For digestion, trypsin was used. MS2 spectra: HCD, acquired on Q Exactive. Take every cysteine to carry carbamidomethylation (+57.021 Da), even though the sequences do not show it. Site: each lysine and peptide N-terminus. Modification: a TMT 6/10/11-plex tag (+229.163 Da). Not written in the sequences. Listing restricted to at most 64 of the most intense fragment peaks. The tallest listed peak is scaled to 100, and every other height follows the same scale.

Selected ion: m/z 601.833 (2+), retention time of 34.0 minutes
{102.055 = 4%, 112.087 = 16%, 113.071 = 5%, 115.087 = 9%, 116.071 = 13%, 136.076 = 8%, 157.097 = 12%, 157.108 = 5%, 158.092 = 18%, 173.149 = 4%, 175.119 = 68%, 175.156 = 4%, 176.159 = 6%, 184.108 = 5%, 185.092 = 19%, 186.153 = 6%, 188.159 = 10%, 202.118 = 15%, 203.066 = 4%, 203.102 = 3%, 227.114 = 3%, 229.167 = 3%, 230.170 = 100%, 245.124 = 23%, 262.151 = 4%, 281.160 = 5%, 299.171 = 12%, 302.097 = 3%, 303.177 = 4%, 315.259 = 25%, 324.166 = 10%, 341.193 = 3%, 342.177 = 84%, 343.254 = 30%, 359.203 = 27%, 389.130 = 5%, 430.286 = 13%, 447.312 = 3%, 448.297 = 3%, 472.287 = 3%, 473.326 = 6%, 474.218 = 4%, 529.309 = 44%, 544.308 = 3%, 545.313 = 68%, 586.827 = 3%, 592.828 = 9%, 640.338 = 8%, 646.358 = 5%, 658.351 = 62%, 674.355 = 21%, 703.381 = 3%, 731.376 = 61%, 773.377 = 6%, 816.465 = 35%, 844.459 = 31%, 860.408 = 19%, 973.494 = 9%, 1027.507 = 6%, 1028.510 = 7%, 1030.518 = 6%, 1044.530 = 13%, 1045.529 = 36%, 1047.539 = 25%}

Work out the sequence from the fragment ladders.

Precursor at m/z 601.833 and 2+, hence neutral mass 1201.651 Da.

The y ions, taken from the C-terminus, build up from water plus a proton (19.018):
y1 175.119: +156.101 = R
y2 262.151: +87.032 = S
y3 359.203: +97.052 = P
y4 472.287: +113.084 = L/I
y5 529.309: +57.022 = G
y6 658.351: +129.042 = E
y7 773.377: +115.026 = D
y8 860.408: +87.031 = S
End of the y ladder to MH+: 342.25 = L/I with the terminal +229.16

The b-ion series, read from the N-terminus, with a start of 1.007 (one proton):
b1 343.254: +342.247 = L/I with the terminal +229.16
b2 430.286: +87.032 = S
b3 545.313: +115.027 = D
b4 674.355: +129.042 = E
b5 731.376: +57.021 = G
b6 844.459: +113.083 = L/I
Mass difference, last b ion to MH+ minus H2O: 340.19 = a gap that this step does not resolve

LSDEGLPSR matches; calculated mass 1201.651 Da. Note that the steps do not separate L from I.

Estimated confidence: 99%
Peaks accounted for:
imm E	102.06
imm R-NH3	112.09
int(PS-CO)	157.10
y1-H2O+	157.11
y1-NH3+	158.09
y1+	175.12
int(PS)	185.09
int(SD)	203.07
intact tag	230.17
y2-NH3+	245.12
y2+	262.15
int(DEG)	302.10
a1+	315.26
y3-H2O+	341.19
y3-NH3+	342.18
b1+	343.25
y3+	359.20
int(SDEG)	389.13
b2+	430.29
y4+	472.29
y5+	529.31
b3+	545.31
prec-H2O++	592.83
y6-H2O+	640.34
a4+	646.36
y6+	658.35
b4+	674.36
a5+	703.38
b5+	731.38
y7+	773.38
a6+	816.47
b6+	844.46
y8+	860.41